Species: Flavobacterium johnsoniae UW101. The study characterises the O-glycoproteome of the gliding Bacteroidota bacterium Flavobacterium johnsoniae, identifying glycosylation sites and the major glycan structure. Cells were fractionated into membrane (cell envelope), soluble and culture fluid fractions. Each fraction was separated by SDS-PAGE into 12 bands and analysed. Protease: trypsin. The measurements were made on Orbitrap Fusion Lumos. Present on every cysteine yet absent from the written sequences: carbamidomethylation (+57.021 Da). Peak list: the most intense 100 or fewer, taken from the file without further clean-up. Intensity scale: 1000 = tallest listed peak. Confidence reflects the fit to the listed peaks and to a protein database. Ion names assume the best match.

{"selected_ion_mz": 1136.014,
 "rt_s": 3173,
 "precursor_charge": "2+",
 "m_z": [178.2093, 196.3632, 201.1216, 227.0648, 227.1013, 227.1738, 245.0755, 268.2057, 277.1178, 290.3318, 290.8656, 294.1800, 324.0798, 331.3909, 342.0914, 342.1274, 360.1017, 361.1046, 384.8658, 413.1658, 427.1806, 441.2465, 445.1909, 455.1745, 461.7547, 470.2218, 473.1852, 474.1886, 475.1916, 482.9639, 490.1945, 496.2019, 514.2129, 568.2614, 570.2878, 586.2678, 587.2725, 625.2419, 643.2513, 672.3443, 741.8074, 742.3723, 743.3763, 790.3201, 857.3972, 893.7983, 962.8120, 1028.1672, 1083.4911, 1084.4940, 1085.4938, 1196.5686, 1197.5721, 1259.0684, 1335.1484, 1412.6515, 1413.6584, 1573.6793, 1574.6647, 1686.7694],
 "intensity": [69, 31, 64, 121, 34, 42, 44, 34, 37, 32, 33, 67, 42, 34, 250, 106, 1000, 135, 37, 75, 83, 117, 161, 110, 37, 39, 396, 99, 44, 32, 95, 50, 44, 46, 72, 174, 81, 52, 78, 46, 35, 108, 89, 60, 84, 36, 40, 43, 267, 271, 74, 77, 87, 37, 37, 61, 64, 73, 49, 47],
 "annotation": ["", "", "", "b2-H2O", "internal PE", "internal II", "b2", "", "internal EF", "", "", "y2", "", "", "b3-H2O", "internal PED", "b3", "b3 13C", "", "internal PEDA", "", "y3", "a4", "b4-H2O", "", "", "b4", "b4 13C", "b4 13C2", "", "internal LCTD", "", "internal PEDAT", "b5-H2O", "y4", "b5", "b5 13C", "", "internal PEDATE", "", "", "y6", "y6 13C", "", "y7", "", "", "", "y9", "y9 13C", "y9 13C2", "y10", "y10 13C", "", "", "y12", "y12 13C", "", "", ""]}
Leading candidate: [+42.0106]-SDDIILCTDLPEDATEFFK - 90%
Mods: acetylation on the N-terminus | Chemical formula: C100H151N21O37S | Matched intensity: 80% | From protein: Phosphodiesterase (Fjoh_0351, A5FN29) | Organism: Flavobacterium johnsoniae